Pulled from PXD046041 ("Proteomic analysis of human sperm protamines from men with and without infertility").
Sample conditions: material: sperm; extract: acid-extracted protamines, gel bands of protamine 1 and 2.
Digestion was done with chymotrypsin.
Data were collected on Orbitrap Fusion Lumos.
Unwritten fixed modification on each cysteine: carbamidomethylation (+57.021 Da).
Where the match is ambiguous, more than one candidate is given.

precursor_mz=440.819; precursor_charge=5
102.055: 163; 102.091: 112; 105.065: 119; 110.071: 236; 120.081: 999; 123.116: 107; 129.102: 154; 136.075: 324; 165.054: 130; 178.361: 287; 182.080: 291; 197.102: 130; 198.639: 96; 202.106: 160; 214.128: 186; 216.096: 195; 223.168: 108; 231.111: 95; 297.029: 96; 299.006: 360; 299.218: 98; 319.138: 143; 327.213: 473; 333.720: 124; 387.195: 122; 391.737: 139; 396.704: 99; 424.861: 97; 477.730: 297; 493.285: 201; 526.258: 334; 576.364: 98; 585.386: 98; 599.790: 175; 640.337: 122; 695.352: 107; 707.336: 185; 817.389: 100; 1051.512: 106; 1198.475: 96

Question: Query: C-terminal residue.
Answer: Tyrosine [Y].

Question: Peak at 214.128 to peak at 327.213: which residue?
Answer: With a residue mass of 113.084, leucine or isoleucine (L/I) matches the gap of 113.085.

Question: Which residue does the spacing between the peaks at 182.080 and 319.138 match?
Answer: Subtraction gives 137.058, which matches the residue mass of histidine (H) (137.059).

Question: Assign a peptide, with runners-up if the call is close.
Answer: GRLPSEFSQFPHGQKGQHY
Assignment confidence: near certain, 99%

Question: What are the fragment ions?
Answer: 102.055 (imm(E)); 110.071 (imm(H)); 120.081 (imm(F)); 136.075 (imm(Y)); 182.080 (y1); 197.102 (b2-NH3); 214.128 (b2); 216.096 (internal-SQ); 299.218 (a3); 319.138 (y2); 327.213 (b3); 477.730 (y8^2); 493.285 (b5-H2O); 526.258 (y9^2); 599.790 (y10^2); 640.337 (b6); 707.336 (y12^2); 817.389 (y7); 1051.512 (y9)

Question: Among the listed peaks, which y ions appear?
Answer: y1, y2, y7, y8, y9, y10 and y12.